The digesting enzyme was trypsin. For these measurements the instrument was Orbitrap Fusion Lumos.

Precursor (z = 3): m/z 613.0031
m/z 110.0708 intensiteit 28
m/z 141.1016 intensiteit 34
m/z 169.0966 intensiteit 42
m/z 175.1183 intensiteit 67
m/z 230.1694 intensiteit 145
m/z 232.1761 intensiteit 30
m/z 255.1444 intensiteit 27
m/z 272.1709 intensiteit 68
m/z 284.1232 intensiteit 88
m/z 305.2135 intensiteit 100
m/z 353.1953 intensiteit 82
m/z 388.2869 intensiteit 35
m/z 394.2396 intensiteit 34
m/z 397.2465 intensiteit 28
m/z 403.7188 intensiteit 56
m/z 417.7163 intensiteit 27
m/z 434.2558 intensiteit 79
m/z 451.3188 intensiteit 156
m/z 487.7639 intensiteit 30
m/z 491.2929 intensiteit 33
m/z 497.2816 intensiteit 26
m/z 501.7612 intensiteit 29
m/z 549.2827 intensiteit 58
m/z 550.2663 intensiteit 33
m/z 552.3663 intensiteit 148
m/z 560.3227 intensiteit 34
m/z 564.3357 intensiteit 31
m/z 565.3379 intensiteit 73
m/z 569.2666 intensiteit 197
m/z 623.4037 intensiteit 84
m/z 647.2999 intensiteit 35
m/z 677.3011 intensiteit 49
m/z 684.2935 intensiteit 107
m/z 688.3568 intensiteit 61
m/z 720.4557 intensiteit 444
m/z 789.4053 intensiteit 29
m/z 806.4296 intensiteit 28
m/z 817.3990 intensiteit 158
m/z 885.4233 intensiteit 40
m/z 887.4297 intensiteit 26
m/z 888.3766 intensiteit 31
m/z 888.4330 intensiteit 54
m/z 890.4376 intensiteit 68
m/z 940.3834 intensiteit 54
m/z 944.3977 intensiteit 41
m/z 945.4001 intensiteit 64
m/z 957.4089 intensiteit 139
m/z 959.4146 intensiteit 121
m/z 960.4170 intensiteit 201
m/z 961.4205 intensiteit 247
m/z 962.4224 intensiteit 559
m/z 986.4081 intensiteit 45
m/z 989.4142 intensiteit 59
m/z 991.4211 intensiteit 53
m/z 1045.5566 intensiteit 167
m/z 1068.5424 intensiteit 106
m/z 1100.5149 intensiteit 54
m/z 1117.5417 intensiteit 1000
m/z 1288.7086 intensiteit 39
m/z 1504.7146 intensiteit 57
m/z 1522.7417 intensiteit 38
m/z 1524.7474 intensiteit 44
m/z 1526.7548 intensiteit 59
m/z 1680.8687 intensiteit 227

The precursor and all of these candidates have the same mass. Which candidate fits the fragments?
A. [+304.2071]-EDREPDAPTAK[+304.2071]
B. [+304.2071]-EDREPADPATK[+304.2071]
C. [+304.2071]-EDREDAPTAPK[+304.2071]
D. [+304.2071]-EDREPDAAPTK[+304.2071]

Pick B, [+304.2071]-EDREPADPATK[+304.2071].

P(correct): 99%
Ions assigned: 284.1232 -> internal-PAD | 305.2135 -> whole tag | 353.1953 -> b3 2+ | 417.7163 -> b4 2+ | 434.2558 -> b1 | 451.3188 -> y1 | 501.7612 -> b6 2+ | 549.2827 -> b2 | 550.2663 -> b7-H2O 2+ | 552.3663 -> y2 | 623.4037 -> y3 | 688.3568 -> b3-NH3 | 720.4557 -> y4 | 817.3990 -> b4-NH3 | 1100.5149 -> b7-NH3 | 1117.5417 -> b7 | 1288.7086 -> y9